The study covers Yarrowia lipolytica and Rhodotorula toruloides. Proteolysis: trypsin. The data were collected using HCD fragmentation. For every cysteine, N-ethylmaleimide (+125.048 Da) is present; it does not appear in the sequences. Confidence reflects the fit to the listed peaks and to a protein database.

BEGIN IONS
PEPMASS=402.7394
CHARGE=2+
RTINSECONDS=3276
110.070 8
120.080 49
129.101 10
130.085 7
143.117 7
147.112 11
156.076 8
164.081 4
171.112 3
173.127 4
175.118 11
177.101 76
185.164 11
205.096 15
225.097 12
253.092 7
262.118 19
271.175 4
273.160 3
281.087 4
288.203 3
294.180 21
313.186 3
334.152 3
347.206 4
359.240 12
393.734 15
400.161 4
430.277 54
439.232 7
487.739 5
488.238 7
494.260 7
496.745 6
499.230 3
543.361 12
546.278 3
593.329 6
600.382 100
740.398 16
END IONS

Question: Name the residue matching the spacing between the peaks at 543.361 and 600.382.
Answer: The interval measures 57.021 and matches glycine (G), residue mass 57.021.

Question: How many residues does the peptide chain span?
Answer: Residues: 8.

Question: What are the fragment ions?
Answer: y1 = 175.12; y2 = 288.20; y3 = 359.24; y4 = 430.28; y5 = 543.36; y6 = 600.38; b2 = 205.10; b3 = 262.12; y2-NH3 = 271.18; a2 = 177.10; precursor-H2O^2+ = 393.73; internal GL-CO = 143.12; internal GL = 171.11; internal GLAA = 313.19; imm F = 120.08

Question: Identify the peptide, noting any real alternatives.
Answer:
- GFGLAAIR [0.99]

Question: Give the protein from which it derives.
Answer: histidinol-phosphate transaminase (RHTO0S_06e05974g, A0A061AVU4, Rhodotorula toruloides), residues 251 to 258; it is shared, with other genes numbering 2.

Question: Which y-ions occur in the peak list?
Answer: y1, y2, y3, y4, y5 and y6.

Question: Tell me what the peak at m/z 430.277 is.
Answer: m/z 430.277, ion y4, the last 4 residues (AAIR), charge 1+.